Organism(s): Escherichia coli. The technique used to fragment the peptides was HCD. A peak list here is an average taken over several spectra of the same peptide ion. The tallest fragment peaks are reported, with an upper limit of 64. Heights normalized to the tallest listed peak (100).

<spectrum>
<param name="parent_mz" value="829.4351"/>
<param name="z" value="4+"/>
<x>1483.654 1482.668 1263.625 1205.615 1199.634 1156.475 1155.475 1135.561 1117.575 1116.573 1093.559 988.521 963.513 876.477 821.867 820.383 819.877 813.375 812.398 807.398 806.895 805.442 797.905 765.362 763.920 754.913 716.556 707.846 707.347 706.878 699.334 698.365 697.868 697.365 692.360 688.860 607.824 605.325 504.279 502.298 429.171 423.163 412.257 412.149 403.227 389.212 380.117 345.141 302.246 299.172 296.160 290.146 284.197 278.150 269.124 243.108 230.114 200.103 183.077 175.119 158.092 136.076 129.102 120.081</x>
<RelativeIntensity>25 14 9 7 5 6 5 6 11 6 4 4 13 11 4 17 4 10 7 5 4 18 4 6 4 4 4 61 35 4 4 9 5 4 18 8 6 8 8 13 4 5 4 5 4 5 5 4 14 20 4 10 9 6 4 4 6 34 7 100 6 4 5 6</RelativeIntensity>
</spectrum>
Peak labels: 175.12 [y1 +R], 504.28 [y4 +SIE], 605.33 [y5 +T], 692.36 [y6 +S], 805.44 [y7 +L], 403.23 [y7^2+], 876.48 [y8 +A], 963.51 [y9 +S], 1205.62 [y11 +NQ], 200.10 [b2 +AQ], 299.17 [b3 +V], 412.26 [b4 +I], 158.09 [y1-NH3], 183.08 [b2-NH3]
Ranked matches: {"AQVIN[+0.9840]TNSLSLITQNNINK[+42.0106]NQSALSTSIER": "highly likely, 90%"}
Backbone bonds with an ion: 11 of 29
Stretches of unproven order: A1-Q2, N5-K19, N20-Q21, S27-E29